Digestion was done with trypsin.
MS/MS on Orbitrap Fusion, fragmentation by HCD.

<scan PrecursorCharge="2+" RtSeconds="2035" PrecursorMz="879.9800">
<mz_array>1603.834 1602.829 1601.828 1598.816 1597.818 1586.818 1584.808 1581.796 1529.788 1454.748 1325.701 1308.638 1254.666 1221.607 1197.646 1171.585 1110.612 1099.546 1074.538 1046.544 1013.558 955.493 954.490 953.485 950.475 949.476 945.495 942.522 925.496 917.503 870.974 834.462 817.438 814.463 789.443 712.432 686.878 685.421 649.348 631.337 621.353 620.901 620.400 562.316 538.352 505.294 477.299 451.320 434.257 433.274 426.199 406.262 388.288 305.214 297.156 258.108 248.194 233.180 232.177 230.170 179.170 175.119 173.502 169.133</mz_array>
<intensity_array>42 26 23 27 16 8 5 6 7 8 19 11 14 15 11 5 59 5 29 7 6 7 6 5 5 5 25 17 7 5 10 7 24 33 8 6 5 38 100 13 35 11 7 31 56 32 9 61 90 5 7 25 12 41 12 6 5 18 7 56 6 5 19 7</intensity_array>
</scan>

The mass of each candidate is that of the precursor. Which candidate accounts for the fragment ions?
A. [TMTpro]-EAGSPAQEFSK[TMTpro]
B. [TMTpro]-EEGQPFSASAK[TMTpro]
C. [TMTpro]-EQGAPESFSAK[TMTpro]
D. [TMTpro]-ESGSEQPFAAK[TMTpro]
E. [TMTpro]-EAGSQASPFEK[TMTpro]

Final answer: A, [TMTpro]-EAGSPAQEFSK[TMTpro]. Number of matched b and y ions: 19 for A, 4 for B, 6 for C, 4 for D and 10 for E.

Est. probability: 0.99
Assignments: 258.108 int QE; 297.156 int PAQ; 305.214 tag ion; 406.262 a1; 426.199 int PAQE; 434.257 b1; 451.320 y1; 477.299 a2; 505.294 b2; 538.352 y2; 562.316 b3; 621.353 a4; 631.337 b4-18; 649.348 b4; 685.421 y3; 789.443 a6; 814.463 y4; 817.438 b6; 870.974 prec-18^2; 917.503 a7; 925.496 y5-17; 942.522 y5; 945.495 b7; 1013.558 y6; 1046.544 a8; 1074.538 b8; 1110.612 y7; 1197.646 y8; 1221.607 b9; 1254.666 y9; 1308.638 b10; 1325.701 y10